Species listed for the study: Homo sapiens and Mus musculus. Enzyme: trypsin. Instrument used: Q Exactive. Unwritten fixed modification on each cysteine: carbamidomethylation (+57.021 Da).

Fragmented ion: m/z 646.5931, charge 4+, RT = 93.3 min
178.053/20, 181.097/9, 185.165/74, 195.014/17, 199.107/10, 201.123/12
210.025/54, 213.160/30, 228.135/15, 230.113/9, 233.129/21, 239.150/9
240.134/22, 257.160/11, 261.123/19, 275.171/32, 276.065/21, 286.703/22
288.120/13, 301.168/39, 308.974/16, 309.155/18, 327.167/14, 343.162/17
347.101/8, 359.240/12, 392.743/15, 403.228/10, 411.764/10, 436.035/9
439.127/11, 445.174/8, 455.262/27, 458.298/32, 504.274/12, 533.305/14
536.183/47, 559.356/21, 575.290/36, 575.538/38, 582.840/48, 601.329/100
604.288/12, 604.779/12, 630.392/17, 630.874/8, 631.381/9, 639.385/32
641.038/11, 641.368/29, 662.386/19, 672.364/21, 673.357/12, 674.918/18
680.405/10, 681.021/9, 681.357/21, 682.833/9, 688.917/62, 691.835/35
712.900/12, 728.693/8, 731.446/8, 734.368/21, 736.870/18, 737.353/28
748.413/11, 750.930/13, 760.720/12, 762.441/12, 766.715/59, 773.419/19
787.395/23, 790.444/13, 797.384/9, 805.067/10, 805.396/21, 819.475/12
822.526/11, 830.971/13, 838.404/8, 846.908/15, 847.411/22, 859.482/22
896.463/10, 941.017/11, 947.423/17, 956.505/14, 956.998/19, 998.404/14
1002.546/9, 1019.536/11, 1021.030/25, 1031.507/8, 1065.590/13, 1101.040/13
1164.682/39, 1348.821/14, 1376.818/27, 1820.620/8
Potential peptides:
1) LVPRKDLLVENVPYCDAPTQKQ 99%
Mods: only the fixed ones
Calculated mass: 2582.3527 Da
Precursor error: -3.6 ppm
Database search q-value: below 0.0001
Protein: Complex III assembly factor LYRM7 (LYRM7, Q5U5X0)
Taxon: Homo sapiens
Observed mass: 2582.343 Da
Ion assignments: y2 at 275.171, y3 at 403.228, y4 at 504.274, y5 at 601.329, y5^2 at 301.168, y6 at 672.364, y7 at 787.395, y8 at 947.423, b2 at 213.160, b7 at 822.526, b7^2 at 411.764, b11^2 at 639.385, b12 at 1376.818, b12^2 at 688.917, b16^2 at 956.505, y2-18 at 257.160, b11-17^2 at 630.874, b12-17^2 at 680.405, a2 at 185.165, a12 at 1348.821, int PTQ-18 at 309.155, int PTQ at 327.167, int VEN at 343.162, int CDA at 347.101, int YCD at 439.127, int PTQK at 455.262, int PYCD at 536.183, b11-17^2+i at 631.381, b16^2+i at 956.998
Likely interfering peptide: VGAVDADKHHSLGGQYGVQGFPTIK/4 at m/z 646.08, with b3 at 228.135, y4 at 458.298, y6 at 662.386, y7 at 790.444